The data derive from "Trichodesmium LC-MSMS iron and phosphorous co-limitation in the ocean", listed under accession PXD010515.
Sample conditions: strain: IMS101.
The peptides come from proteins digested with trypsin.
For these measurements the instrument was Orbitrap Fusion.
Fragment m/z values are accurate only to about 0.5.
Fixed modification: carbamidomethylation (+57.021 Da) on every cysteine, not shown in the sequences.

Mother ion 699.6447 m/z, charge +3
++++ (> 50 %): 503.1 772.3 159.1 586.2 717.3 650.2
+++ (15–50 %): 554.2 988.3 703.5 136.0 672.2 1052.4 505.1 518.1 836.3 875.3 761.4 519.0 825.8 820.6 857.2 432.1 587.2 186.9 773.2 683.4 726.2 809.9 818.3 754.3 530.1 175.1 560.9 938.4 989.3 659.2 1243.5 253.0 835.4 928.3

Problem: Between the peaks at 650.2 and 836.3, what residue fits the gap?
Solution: gap=186.1; residue=tryptophan (W); residue mass=186.1

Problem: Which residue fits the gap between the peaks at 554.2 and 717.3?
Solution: Difference 163.1, in line with tyrosine (Y) (residue mass 163.1).

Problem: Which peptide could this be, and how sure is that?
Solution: MGEVHYGTAVTDWM(ox)AQER
Estimated probability: 0.99

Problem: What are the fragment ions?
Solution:
y4 503.1
y13(2+) 772.3
W immonium 159.1
b6 717.3
y5 650.2
b5 554.2
Y immonium 136.0
y8 1052.4
y6 836.3
b8 875.3
b8-18 857.2
y3 432.1
y6-18 818.3
y1 175.1
y14(3+) 560.9
b12-18 1243.5
b9-18 928.3

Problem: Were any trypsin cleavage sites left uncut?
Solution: None were missed.